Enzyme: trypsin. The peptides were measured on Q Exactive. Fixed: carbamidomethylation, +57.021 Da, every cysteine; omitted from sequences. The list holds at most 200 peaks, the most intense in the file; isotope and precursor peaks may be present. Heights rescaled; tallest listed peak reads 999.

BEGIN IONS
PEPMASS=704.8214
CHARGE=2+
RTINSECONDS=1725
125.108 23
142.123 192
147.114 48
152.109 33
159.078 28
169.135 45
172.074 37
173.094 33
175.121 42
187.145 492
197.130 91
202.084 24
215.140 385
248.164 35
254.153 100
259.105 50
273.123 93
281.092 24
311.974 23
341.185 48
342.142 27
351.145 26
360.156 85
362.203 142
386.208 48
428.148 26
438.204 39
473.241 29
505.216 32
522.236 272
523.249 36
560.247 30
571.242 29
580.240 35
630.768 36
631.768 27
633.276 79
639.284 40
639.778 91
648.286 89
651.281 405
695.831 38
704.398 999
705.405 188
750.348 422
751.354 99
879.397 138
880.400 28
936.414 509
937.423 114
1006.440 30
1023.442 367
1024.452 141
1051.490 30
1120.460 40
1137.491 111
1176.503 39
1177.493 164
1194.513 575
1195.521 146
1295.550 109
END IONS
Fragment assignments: 147.114 (y1), 248.164 (y2), 362.203 (y3), 522.236 (y4), 651.281 (y5), 750.348 (y6), 879.397 (y7), 936.414 (y8), 1023.442 (y9), 1137.491 (y10), 1194.513 (y11), 1295.550 (y12), 648.286 (y12++), 215.140 (b2), 386.208 (b4), 473.241 (b5), 505.216 (y4-NH3), 633.276 (y5-H2O), 1006.440 (y9-NH3), 1120.460 (y10-NH3), 560.247 (y10-H2O++), 1176.503 (y11-H2O), 1177.493 (y11-NH3), 639.284 (y12-H2O++), 639.778 (y12-NH3++), 197.130 (b2-H2O), 254.153 (b3-H2O), 187.145 (a2), 695.831 (p-H2O++), 159.078 (internal TG), 172.074 (internal GN), 202.084 (internal NS), 259.105 (internal GNS), 273.123 (internal TGN), 360.156 (internal TGNS), 751.354 (y6 M+1), 880.400 (y7 M+1), 937.423 (y8 M+1), 1024.452 (y9 M+1), 1195.521 (y11 M+1)
Plausible peptides:
#1 LTGNSGEVECNTK: almost certain, 99%
Formula: C55H93N17O24S; Precursor mass error: -1.2 ppm; Bond coverage: 12 of 12; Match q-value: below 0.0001; Order taken from the database: none